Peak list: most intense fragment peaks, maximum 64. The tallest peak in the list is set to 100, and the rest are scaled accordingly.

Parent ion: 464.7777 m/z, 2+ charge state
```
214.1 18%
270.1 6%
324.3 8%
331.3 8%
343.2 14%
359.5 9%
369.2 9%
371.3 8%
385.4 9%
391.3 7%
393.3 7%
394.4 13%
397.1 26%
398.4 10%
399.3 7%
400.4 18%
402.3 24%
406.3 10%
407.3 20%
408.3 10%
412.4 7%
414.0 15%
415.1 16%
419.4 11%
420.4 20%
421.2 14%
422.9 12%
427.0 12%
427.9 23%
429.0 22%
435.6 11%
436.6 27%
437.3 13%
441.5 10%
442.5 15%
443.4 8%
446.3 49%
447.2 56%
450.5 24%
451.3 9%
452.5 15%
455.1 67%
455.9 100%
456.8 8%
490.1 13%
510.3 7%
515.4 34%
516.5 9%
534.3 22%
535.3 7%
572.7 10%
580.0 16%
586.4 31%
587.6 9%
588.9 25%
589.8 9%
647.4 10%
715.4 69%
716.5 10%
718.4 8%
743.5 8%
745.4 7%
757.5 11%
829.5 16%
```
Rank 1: VNEALAAIK, probability 99%
Mass error: +2.1 ppm
Backbone bonds with an ion: 6 of 8
Protein: Basic amino acid ABC transporter substrate-binding protein (JK351_13415, A0A8T5C4B6)
Residues: 274-282
Observed mass: 927.541 Da
Fragment matches:
331.3 y3
402.3 y4
515.4 y5
586.4 y6
715.4 y7
829.5 y8
214.1 b2
343.2 b3
510.3 b5-NH3
455.9 precursor-H2O(2+)
516.5 y5 13C
587.6 y6 13C
716.5 y7 13C

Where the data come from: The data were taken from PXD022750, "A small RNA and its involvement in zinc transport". Sample: Haloferax volcanii. Conditions of this sample: strain: H66; genotype: wild type; material: cells; extract: cytosolic fraction; medium: Hv-Ca medium with uracil; time: exponential phase (OD650 0.6-0.74). Proteins were digested with trypsin. Measured on LTQ Orbitrap Velos (CID). Fragment m/z values are accurate only to about 0.5.